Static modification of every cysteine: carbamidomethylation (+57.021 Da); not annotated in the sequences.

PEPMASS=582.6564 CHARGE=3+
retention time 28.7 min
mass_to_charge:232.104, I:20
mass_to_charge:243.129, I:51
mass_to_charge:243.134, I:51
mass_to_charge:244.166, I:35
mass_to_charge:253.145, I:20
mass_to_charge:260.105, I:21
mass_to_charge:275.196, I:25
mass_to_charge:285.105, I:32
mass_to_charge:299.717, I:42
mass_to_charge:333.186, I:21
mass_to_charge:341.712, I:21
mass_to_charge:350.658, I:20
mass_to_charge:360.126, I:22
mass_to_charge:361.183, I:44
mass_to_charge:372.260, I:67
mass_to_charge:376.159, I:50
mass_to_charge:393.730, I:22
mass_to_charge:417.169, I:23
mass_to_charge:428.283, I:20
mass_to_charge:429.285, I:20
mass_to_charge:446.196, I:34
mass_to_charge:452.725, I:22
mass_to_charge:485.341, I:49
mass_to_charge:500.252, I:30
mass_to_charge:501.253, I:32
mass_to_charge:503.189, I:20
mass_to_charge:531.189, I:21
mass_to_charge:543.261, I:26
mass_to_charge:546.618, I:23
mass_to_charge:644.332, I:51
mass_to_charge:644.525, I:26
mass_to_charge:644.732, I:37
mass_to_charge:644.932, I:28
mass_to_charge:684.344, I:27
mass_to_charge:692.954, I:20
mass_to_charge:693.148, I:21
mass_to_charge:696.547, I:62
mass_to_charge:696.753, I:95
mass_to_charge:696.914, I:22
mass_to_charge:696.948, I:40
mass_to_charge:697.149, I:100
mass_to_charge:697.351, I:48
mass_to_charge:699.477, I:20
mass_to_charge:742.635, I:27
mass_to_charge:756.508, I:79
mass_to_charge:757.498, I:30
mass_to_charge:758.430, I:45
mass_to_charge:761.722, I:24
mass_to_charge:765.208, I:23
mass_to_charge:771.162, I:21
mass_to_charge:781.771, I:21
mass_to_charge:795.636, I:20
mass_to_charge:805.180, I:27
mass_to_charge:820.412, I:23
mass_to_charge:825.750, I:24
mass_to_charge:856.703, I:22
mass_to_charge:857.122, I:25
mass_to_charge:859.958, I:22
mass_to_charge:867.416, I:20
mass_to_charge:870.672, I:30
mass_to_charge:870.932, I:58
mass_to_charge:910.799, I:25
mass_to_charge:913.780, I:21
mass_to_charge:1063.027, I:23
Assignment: TEWNGGFVVGTIIKPK [very high]
Modifications: none
Molecular formula: C82H128N20O22
Calculated monoisotopic mass: 1744.9512 Da
Backbone bonds with an ion: 9 of 15
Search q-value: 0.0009
From protein: ribulose-bisphosphate carboxylase (rbcL, D9J1X1)
Location: 233-248
Observed mass: 1744.947 Da
Residues the ladder does not order: T1-E2, N4-V8, P15-K16
Marked peaks:
mass_to_charge:232.104, I:20, id:?
mass_to_charge:243.129, I:51, id:?
mass_to_charge:243.134, I:51, id:?
mass_to_charge:244.166, I:35, id:y2
mass_to_charge:253.145, I:20, id:?
mass_to_charge:260.105, I:21, id:?
mass_to_charge:275.196, I:25, id:?
mass_to_charge:285.105, I:32, id:?
mass_to_charge:299.717, I:42, id:y5 2+
mass_to_charge:333.186, I:21, id:?
mass_to_charge:341.712, I:21, id:?
mass_to_charge:350.658, I:20, id:?
mass_to_charge:360.126, I:22, id:?
mass_to_charge:361.183, I:44, id:?
mass_to_charge:372.260, I:67, id:y3
mass_to_charge:376.159, I:50, id:?
mass_to_charge:393.730, I:22, id:?
mass_to_charge:417.169, I:23, id:b3
mass_to_charge:428.283, I:20, id:y8 2+
mass_to_charge:429.285, I:20, id:?
mass_to_charge:446.196, I:34, id:?
mass_to_charge:452.725, I:22, id:?
mass_to_charge:485.341, I:49, id:y4
mass_to_charge:500.252, I:30, id:?
mass_to_charge:501.253, I:32, id:?
mass_to_charge:503.189, I:20, id:?
mass_to_charge:531.189, I:21, id:?
mass_to_charge:543.261, I:26, id:?
mass_to_charge:546.618, I:23, id:?
mass_to_charge:644.332, I:51, id:?
mass_to_charge:644.525, I:26, id:?
mass_to_charge:644.732, I:37, id:?
mass_to_charge:644.932, I:28, id:?
mass_to_charge:684.344, I:27, id:?
mass_to_charge:692.954, I:20, id:?
mass_to_charge:693.148, I:21, id:?
mass_to_charge:696.547, I:62, id:?
mass_to_charge:696.753, I:95, id:?
mass_to_charge:696.914, I:22, id:?
mass_to_charge:696.948, I:40, id:?
mass_to_charge:697.149, I:100, id:?
mass_to_charge:697.351, I:48, id:?
mass_to_charge:699.477, I:20, id:y6
mass_to_charge:742.635, I:27, id:?
mass_to_charge:756.508, I:79, id:y7
mass_to_charge:757.498, I:30, id:?
mass_to_charge:758.430, I:45, id:y14 2+
mass_to_charge:761.722, I:24, id:?
mass_to_charge:765.208, I:23, id:?
mass_to_charge:771.162, I:21, id:?
mass_to_charge:781.771, I:21, id:?
mass_to_charge:795.636, I:20, id:?
mass_to_charge:805.180, I:27, id:?
mass_to_charge:820.412, I:23, id:?
mass_to_charge:825.750, I:24, id:?
mass_to_charge:856.703, I:22, id:?
mass_to_charge:857.122, I:25, id:?
mass_to_charge:859.958, I:22, id:?
mass_to_charge:867.416, I:20, id:?
mass_to_charge:870.672, I:30, id:?
mass_to_charge:870.932, I:58, id:?
mass_to_charge:910.799, I:25, id:?
mass_to_charge:913.780, I:21, id:?
mass_to_charge:1063.027, I:23, id:?

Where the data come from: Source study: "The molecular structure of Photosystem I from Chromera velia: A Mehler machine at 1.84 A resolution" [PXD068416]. The sample material stems from Chromera velia. Cryo-EM structural study of Photosystem I from the alga Chromera velia, which binds superoxide dismutases as subunits. Mass spectrometry of excised gel spots was used to identify proteins and examine N-glycosylation, including PNGase F deglycosylation of PsaS1. Proteins were proteolysed with trypsin. The spectra were recorded on timsTOF SCP.